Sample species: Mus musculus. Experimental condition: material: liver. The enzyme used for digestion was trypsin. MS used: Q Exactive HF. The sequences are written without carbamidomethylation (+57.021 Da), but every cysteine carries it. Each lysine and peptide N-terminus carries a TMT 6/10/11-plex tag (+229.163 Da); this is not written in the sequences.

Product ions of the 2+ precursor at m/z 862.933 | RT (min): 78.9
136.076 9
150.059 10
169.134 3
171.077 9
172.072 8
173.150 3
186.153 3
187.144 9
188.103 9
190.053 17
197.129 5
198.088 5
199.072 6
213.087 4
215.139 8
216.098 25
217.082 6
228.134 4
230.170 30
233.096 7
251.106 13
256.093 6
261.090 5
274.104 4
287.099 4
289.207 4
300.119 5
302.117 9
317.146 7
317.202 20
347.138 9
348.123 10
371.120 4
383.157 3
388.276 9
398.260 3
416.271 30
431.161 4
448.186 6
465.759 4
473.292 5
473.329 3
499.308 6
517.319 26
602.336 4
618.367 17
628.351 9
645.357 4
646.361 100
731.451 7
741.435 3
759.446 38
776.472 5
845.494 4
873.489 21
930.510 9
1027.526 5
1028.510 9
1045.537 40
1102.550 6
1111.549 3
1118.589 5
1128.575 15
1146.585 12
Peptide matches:
* SVTELNGDTITNTM (0.99)
Modifications: only the fixed ones | Calculated mass: 1723.8501 Da | Matched intensity: 84% | Bonds covered: 11 of 13 | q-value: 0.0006 | Protein match: Fatty acid-binding protein, liver (Fabp1, P12710) | Protein positions: 100-113 | Protein's organism: Mus musculus | Precursor neutral mass: 1723.851 Da
Annotation:
136.076 9 unassigned
150.059 10 y1
169.134 3 unassigned
171.077 9 unassigned
172.072 8 int. NG
173.150 3 unassigned
186.153 3 unassigned
187.144 9 int. TI-CO
188.103 9 int. TN-CO
190.053 17 unassigned
197.129 5 int. TI-H2O
198.088 5 int. TN-H2O
199.072 6 int. DT-H2O
213.087 4 unassigned
215.139 8 int. TI
216.098 25 int. TN
217.082 6 int. DT
228.134 4 int. LN
230.170 30 intact tag
233.096 7 y2-H2O
251.106 13 y2
256.093 6 int. GDT-H2O
261.090 5 unassigned
274.104 4 int. GDT
287.099 4 int. NGD
289.207 4 a1
300.119 5 unassigned
302.117 9 unassigned
317.146 7 int. TNT
317.202 20 b1
347.138 9 y3-H2O
348.123 10 y3-NH3
371.120 4 unassigned
383.157 3 unassigned
388.276 9 a2
398.260 3 b2-H2O
416.271 30 b2
431.161 4 unassigned
448.186 6 y4-H2O
465.759 4 unassigned
473.292 5 unassigned
473.329 3 unassigned
499.308 6 b3-H2O
517.319 26 b3
602.336 4 unassigned
618.367 17 a4
628.351 9 b4-H2O
645.357 4 unassigned
646.361 100 b4
731.451 7 a5
741.435 3 b5-H2O
759.446 38 b5
776.472 5 unassigned
845.494 4 a6
873.489 21 b6
930.510 9 b7
1027.526 5 b8-H2O
1028.510 9 b8-NH3
1045.537 40 b8
1102.550 6 unassigned
1111.549 3 unassigned
1118.589 5 a9
1128.575 15 b9-H2O
1146.585 12 b9